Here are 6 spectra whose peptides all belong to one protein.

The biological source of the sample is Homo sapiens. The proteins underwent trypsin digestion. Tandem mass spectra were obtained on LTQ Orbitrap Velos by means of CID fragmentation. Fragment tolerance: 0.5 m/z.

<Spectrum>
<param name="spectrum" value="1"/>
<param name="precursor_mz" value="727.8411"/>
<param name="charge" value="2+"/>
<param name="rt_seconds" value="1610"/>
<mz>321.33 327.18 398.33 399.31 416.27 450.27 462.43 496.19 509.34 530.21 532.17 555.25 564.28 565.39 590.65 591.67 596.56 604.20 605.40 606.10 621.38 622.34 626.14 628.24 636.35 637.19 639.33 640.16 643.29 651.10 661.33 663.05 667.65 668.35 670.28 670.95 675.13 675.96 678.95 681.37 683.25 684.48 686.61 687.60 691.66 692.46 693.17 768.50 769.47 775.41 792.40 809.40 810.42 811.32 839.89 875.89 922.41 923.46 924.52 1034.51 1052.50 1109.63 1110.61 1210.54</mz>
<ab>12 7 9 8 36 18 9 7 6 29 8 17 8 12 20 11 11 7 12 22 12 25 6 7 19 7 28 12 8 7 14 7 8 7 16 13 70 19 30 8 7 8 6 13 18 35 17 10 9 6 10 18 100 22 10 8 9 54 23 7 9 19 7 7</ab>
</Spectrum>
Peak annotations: 321.33 y2 +K[Label:13C(6)15N(2)]R[Label:13C(6)15N(4)]; 450.27 y3 +E; 565.39 y4 +D; 636.35 y5 +A; 810.42 y7 +SS; 923.46 y8 +L; 462.43 y8²⁺; 1052.50 y9 +E; 1109.63 y10 +G; 555.25 y10²⁺; 1210.54 y11 +T; 606.10 y11²⁺; 670.28 y12²⁺ +E; 532.17 b5; 792.40 y7-H2O; 1034.51 y9-H2O; 628.24 b6-NH3; 637.19 y5 iso1; 811.32 y7 iso1; 924.52 y8 iso1; 1110.61 y10 iso1
Plausible peptides:
#1 DETGELSSADEK[Label:13C(6)15N(2)]R[Label:13C(6)15N(4)] (confidence 0.99)

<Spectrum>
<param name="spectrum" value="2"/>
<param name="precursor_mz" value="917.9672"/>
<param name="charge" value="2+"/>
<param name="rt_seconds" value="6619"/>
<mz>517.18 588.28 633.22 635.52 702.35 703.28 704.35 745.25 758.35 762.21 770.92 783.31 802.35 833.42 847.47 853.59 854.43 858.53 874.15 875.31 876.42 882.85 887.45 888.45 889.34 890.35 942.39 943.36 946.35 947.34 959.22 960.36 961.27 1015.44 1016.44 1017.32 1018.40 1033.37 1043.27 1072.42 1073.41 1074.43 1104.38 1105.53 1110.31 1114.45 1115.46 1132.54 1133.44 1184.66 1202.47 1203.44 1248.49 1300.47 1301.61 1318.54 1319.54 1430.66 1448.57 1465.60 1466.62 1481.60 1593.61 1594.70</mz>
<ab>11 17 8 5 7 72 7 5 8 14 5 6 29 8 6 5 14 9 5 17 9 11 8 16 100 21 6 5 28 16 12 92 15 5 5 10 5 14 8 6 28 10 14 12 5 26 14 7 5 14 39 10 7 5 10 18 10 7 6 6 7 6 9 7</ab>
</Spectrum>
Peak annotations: 517.18 y4; 588.28 y5 +A; 703.28 y6 +D; 802.35 y7 +V; 889.34 y8 +S; 960.36 y9 +A; 1073.41 y10 +I; 1202.47 y11 +E; 1301.61 y12 +V; 1430.66 y13 +E; 633.22 b5; 762.21 b6 +E; 875.31 b7 +I; 946.35 b8 +A; 1033.37 b9 +S; 1132.54 b10 +V; 1318.54 b12 +DA; 1465.60 b13 +F; 1593.61 b14 +Q; 942.39 y9-H2O; 745.25 b6-NH3; 1015.44 b9-H2O; 1016.44 b9-NH3; 1114.45 b10-H2O; 1300.47 b12-H2O; 1448.57 b13-NH3; 847.47 a7; 704.35 y6 iso1; 876.42 b7 iso1; 890.35 y8 iso1; 947.34 b8 iso1; 961.27 y9 iso1; 1074.43 y10 iso1; 1133.44 b10 iso1; 1203.44 y11 iso1; 1319.54 b12 iso1; 1594.70 b14 iso1
Plausible peptides:
#1 LYQEVEIASVDAFQGR[Label:13C(6)15N(4)] (confidence 0.99)

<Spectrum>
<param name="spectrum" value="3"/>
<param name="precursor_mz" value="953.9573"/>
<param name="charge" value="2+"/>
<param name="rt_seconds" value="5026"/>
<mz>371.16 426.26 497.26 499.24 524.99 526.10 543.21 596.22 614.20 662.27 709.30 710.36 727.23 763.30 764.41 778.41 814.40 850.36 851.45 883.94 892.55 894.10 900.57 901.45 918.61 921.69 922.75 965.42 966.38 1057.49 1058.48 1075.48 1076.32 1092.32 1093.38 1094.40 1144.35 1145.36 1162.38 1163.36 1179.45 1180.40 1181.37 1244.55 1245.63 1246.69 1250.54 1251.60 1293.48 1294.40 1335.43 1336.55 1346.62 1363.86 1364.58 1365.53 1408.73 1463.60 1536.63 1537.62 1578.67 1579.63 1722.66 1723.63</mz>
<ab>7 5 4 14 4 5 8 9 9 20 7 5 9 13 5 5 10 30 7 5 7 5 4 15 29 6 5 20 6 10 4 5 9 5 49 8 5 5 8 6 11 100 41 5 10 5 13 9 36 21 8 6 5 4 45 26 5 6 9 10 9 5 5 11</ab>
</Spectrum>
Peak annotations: 371.16 y3 +GER[Label:13C(6)15N(4)]; 499.24 y4 +Q; 662.27 y5 +Y; 763.30 y6 +T; 850.36 y7 +S; 965.42 y8 +D; 1093.38 y9 +Q; 1180.40 y10 +S; 1293.48 y11 +L; 1364.58 y12 +A; 1463.60 y13 +V; 1578.67 y14 +D; 543.21 b5; 614.20 b6 +A; 727.23 b7 +L; 814.40 b8 +S; 1057.49 b10 +QD; 1245.63 b12 +ST; 1408.73 b13 +Y; 1536.63 b14 +Q; 1722.66 b16 +GE; 1075.48 y9-H2O; 1076.32 y9-NH3; 1162.38 y10-H2O; 1346.62 y12-H2O; 901.45 y16-H2O²⁺; 426.26 b4-H2O; 526.10 b5-NH3; 596.22 b6-H2O; 709.30 b7-H2O; 764.41 y6 iso1; 851.45 y7 iso1; 966.38 y8 iso1; 1058.48 b10 iso1; 1094.40 y9 iso1; 1181.37 y10 iso1; 1246.69 b12 iso1; 1294.40 y11 iso1; 1365.53 y12 iso1; 1537.62 b14 iso1; 1579.63 y14 iso1
Plausible peptides:
#1 SQIDVALSQDSTYQGER[Label:13C(6)15N(4)] (confidence 0.99)

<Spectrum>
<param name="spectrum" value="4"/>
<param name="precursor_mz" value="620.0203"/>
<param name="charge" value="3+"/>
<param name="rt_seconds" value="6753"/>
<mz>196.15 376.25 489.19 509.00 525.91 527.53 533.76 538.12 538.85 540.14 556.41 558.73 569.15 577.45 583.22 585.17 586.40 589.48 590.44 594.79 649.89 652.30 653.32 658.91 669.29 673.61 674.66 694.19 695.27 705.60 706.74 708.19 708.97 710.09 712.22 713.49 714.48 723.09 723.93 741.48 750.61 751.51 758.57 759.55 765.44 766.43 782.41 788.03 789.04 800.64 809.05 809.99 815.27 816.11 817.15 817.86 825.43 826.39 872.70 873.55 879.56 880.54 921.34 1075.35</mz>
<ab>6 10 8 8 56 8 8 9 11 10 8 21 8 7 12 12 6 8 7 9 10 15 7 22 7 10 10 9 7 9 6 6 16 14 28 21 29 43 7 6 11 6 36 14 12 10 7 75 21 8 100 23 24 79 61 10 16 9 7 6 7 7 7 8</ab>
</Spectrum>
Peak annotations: 583.22 y4; 712.22 y5 +E; 825.43 y6 +L; 1075.35 y8 +NK[Label:13C(6)15N(2)]; 538.12 y8²⁺; 594.79 y9²⁺ +I; 658.91 y10²⁺ +Q; 723.09 y11²⁺ +Q; 758.57 y12²⁺ +A; 809.05 y13²⁺ +T; 577.45 y14³⁺ +I; 649.89 y10-H2O²⁺; 652.30 b6-H2O; 826.39 y6 iso1
Plausible peptides:
#1 QITAQQINK[Label:13C(6)15N(2)]LEELWK[Label:13C(6)15N(2)] (confidence 0.99)

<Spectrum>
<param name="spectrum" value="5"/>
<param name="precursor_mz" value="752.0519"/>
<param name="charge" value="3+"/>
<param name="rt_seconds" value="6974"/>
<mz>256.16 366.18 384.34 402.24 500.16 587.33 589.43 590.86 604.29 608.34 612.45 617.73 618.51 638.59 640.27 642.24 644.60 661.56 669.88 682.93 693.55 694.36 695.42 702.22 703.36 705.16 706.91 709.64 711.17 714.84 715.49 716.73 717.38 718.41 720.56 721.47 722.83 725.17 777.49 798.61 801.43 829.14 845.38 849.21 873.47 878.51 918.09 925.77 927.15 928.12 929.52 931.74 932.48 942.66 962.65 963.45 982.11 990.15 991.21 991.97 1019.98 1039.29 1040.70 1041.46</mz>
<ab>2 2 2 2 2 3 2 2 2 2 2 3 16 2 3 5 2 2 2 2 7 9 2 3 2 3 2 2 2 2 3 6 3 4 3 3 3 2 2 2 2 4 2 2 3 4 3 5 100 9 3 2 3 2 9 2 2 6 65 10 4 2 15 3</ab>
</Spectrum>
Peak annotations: 587.33 y4; 702.22 y5 +D; 801.43 y6 +V; 929.52 y7 +Q; 714.84 y11²⁺; 829.14 y13²⁺ +EV; 878.51 y14²⁺ +V; 927.15 y15²⁺ +P; 618.51 y15³⁺; 962.65 y16²⁺ +A; 991.21 y17²⁺ +G; 1040.70 y18²⁺ +V; 694.36 y18³⁺; 256.16 b3-H2O
Plausible peptides:
#1 SSVGAPVEVTHNFQVDFVWK[Label:13C(6)15N(2)] (confidence 0.99)

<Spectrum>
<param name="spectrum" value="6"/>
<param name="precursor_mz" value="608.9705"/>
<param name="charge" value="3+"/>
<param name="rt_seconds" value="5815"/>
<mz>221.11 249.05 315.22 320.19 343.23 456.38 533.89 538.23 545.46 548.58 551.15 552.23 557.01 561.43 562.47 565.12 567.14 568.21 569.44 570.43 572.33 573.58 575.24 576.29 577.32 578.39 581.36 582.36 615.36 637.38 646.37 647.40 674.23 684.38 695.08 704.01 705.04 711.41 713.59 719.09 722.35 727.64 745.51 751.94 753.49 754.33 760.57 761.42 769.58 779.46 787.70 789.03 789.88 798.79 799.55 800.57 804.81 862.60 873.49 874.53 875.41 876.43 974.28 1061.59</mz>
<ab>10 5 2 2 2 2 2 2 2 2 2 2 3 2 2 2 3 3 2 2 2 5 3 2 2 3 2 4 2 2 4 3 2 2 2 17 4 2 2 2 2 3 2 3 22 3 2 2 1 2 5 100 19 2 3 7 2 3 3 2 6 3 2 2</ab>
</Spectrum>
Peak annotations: 568.21 y4; 875.41 y7 +SGY; 646.37 y11²⁺; 704.01 y12²⁺ +D; 753.49 y13²⁺ +V; 789.03 y14²⁺ +A; 862.60 y15²⁺ +F; 249.05 b2 +TF; 320.19 b3 +A; 221.11 a2; 876.43 y7 iso1
Plausible peptides:
#1 TFAVDETSVSGYIYHK[Label:13C(6)15N(2)] (confidence 0.99)

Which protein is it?
Regulator of nonsense transcripts 1 (UPF1, Q92900).

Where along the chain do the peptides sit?
QITAQQINKLEELWK (256-270), SSVGAPVEVTHNFQVDFVWK (408-427), TFAVDETSVSGYIYHK (440-455), DETGELSSADEKR (593-605), LYQEVEIASVDAFQGR (828-843), SQIDVALSQDSTYQGER (1100-1116).

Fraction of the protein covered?
That is 97 of 1129 residues, so 9%.